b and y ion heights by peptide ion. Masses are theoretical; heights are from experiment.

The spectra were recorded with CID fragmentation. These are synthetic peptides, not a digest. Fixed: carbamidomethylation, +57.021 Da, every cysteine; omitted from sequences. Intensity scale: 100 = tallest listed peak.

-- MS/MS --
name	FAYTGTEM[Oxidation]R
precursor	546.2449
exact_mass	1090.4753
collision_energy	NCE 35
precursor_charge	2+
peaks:
175.119 / 2 y1,
219.113 / 28 b2,
276.626 / 1 y4(2+),
305.137 / 1 y5(2+),
322.154 / 12 y2,
355.661 / 1 y6(2+),
382.176 / 22 b3,
437.192 / 100 y7(2+),
451.197 / 8 y3,
472.711 / 2 y8(2+),
483.224 / 30 b4,
540.245 / 2 b5,
552.245 / 6 y4,
609.266 / 79 y5,
641.293 / 2 b6,
710.314 / 80 y6,
770.336 / 4 b7,
873.377 / 79 y7,
917.371 / 2 b8,
944.414 / 6 y8

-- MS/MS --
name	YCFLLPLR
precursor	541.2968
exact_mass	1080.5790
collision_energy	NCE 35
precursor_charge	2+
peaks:
175.119 / 1 y1,
288.203 / 1 y2,
306.216 / 1 y5(2+),
324.101 / 45 b2,
379.750 / 1 y6(2+),
385.256 / 49 y3,
459.765 / 6 y7(2+),
471.170 / 16 b3,
498.340 / 42 y4,
584.254 / 18 b4,
611.424 / 30 y5,
697.338 / 33 b5,
758.492 / 100 y6,
794.391 / 1 b6,
907.475 / 2 b7,
918.523 / 2 y7

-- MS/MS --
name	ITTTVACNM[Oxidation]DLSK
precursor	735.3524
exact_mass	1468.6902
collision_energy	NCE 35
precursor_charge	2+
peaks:
215.139 / 1 b2,
234.145 / 4 y2,
316.187 / 1 b3,
347.229 / 2 y3,
362.171 / 1 y6(2+),
417.234 / 2 b4,
442.186 / 1 y7(2+),
462.256 / 10 y4,
477.705 / 1 y8(2+),
516.303 / 10 b5,
527.239 / 3 y9(2+),
577.763 / 2 y10(2+),
587.340 / 4 b6,
609.291 / 4 y5,
628.286 / 21 y11(2+),
678.810 / 4 y12(2+),
723.334 / 11 y6,
747.371 / 1 b7,
861.413 / 1 b8,
883.365 / 30 y7,
954.402 / 100 y8,
1008.449 / 2 b9,
1053.470 / 15 y9,
1123.476 / 3 b10,
1154.518 / 8 y10,
1236.560 / 7 b11,
1255.566 / 6 y11,
1323.592 / 2 b12,
1356.613 / 1 y12

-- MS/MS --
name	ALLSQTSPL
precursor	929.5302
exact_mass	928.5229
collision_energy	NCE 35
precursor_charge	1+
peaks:
298.213 / 1 b3,
316.187 / 1 y3,
385.245 / 3 b4,
417.234 / 1 y4,
513.303 / 8 b5,
545.293 / 4 y5,
614.351 / 20 b6,
632.325 / 13 y6,
701.383 / 100 b7,
745.409 / 5 y7,
798.436 / 3 b8,
858.493 / 1 y8

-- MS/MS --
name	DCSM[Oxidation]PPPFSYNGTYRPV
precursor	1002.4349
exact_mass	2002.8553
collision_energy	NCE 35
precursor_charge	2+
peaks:
363.097 / 1 b3,
371.240 / 4 y3,
485.243 / 1 y8(2+),
510.132 / 13 b4,
534.303 / 4 y4,
602.293 / 1 y10(2+),
607.185 / 2 b5,
635.351 / 2 y5,
650.820 / 2 y11(2+),
692.373 / 9 y6,
699.346 / 6 y12(2+),
704.238 / 1 b6,
747.872 / 100 y13(2+),
801.291 / 1 b7,
806.416 / 10 y7,
821.390 / 11 y14(2+),
864.906 / 8 y15(2+),
895.369 / 18 b15(2+),
948.359 / 10 b8,
969.479 / 9 y8,
1035.391 / 4 b9,
1056.511 / 13 y9,
1198.454 / 5 b10,
1203.579 / 1 y10,
1300.632 / 5 y11,
1312.497 / 5 b11,
1369.519 / 1 b12,
1397.685 / 12 y12,
1470.566 / 3 b13,
1494.738 / 80 y13,
1633.630 / 4 b14,
1641.773 / 1 y14,
1728.805 / 1 y15,
1789.731 / 5 b15

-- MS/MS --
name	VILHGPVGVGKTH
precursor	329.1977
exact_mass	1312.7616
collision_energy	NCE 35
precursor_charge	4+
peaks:
129.066 / 1 y2(2+),
129.078 / 1 y3(3+),
148.085 / 1 y4(3+),
156.077 / 1 y1,
193.113 / 1 y3(2+),
200.115 / 1 y6(3+),
213.160 / 5 b2,
221.624 / 1 y4(2+),
232.155 / 1 b4(2+),
257.124 / 1 y2,
260.666 / 1 b5(2+),
265.489 / 1 y8(3+),
271.158 / 1 y5(2+),
284.496 / 3 y9(3+),
299.669 / 2 y6(2+),
309.192 / 1 b6(2+),
330.182 / 1 y10(3+),
349.203 / 1 y7(2+),
353.222 / 1 b11(3+),
367.877 / 100 y11(3+),
385.219 / 1 y3,
387.237 / 1 b8(2+),
397.730 / 2 y8(2+),
405.572 / 54 y12(3+),
426.240 / 8 y9(2+),
436.771 / 1 b9(2+),
442.241 / 4 y4,
463.303 / 1 b4,
465.282 / 1 b10(2+),
494.770 / 6 y10(2+),
520.324 / 1 b5,
529.329 / 1 b11(2+),
541.309 / 1 y5,
551.312 / 1 y11(2+),
579.853 / 1 b12(2+),
598.331 / 1 y6,
617.377 / 1 b6,
697.399 / 1 y7,
716.445 / 1 b7,
773.467 / 1 b8,
794.452 / 1 y8

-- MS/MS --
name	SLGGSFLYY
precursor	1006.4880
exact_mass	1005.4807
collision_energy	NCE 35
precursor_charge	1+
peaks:
315.166 / 1 b4,
345.145 / 4 y2,
402.198 / 1 b5,
458.229 / 1 y3,
549.267 / 8 b6,
605.297 / 6 y4,
662.351 / 36 b7,
692.329 / 1 y5,
749.350 / 2 y6,
806.372 / 19 y7,
825.414 / 100 b8,
919.456 / 1 y8

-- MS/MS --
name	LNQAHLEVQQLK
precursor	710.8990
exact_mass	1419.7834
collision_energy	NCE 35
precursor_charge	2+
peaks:
228.134 / 5 b2,
260.197 / 8 y2,
339.190 / 9 b6(2+),
356.193 / 17 b3,
388.255 / 12 y3,
427.230 / 21 b4,
429.258 / 9 y7(2+),
453.246 / 5 b8(2+),
497.788 / 18 y8(2+),
516.314 / 29 y4,
517.275 / 20 b9(2+),
533.306 / 12 y9(2+),
564.289 / 52 b5,
581.304 / 28 b10(2+),
597.336 / 71 y10(2+),
615.382 / 64 y5,
637.846 / 40 b11(2+),
654.357 / 74 y11(2+),
677.373 / 66 b6,
744.425 / 91 y6,
806.416 / 53 b7,
857.509 / 85 y7,
905.484 / 41 b8,
994.568 / 100 y8,
1033.542 / 40 b9,
1065.605 / 50 y9,
1161.601 / 21 b10,
1193.664 / 20 y10,
1274.685 / 34 b11

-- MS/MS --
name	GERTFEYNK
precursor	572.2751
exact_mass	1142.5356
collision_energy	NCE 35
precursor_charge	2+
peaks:
187.071 / 1 b2,
222.614 / 1 b4(2+),
261.156 / 17 y2,
277.134 / 2 y4(2+),
296.148 / 1 b5(2+),
343.172 / 8 b3,
401.193 / 1 y6(2+),
424.219 / 45 y3,
442.201 / 2 b7(2+),
444.220 / 4 b4,
479.243 / 20 y7(2+),
499.222 / 2 b8(2+),
543.764 / 2 y8(2+),
553.262 / 9 y4,
591.289 / 17 b5,
700.330 / 4 y5,
720.331 / 100 b6,
801.378 / 10 y6,
883.394 / 71 b7,
957.479 / 1 y7,
997.437 / 57 b8